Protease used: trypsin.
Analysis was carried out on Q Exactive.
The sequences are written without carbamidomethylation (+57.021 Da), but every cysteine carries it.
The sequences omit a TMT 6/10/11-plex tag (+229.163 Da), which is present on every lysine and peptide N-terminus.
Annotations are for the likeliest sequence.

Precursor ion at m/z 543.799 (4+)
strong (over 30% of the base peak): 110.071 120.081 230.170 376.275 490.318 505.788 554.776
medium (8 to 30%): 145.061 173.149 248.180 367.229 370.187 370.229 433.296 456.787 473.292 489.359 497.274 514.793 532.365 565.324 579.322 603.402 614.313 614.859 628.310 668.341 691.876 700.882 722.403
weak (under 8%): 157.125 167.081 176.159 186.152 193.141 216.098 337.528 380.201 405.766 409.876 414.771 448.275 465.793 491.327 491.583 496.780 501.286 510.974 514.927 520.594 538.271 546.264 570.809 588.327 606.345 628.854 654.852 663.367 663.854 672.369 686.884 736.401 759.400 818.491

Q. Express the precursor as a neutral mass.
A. Using (m/z − 1.00728) × 4, the mass is 2171.167 Da.

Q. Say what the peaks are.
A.
490.318 → y2
230.170 → cleaved tag
376.275 → y1
505.788 → b7-H3PO4++
554.776 → b7++
120.081 → imm. F
370.229 → b4-H3PO4++
370.187 → b7+++
603.402 → y3
700.882 → b11-H3PO4++
628.310 → b8++
579.322 → b8-H3PO4++
473.292 → y2-NH3
145.061 → internal-SG
546.264 → b7-NH3++
818.491 → y6
672.369 → b10-H3PO4++
216.098 → internal-SGA
628.854 → b9-H3PO4++
448.275 → b6-H3PO4++
736.401 → b12-H3PO4++

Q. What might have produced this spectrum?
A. RRQS[+79.9663]VGDFVSGALNK
ID confidence: 99%

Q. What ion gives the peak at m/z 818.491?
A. The peak at m/z 818.491 comes from y6, that is, the last 6 residues (SGALNK), charge 1+.

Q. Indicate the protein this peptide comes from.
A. Rho GTPase-activating protein 11A (ARHGAP11A, Q6P4F7), residues 282 to 296.

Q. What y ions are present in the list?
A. y1, y2, y3 and y6.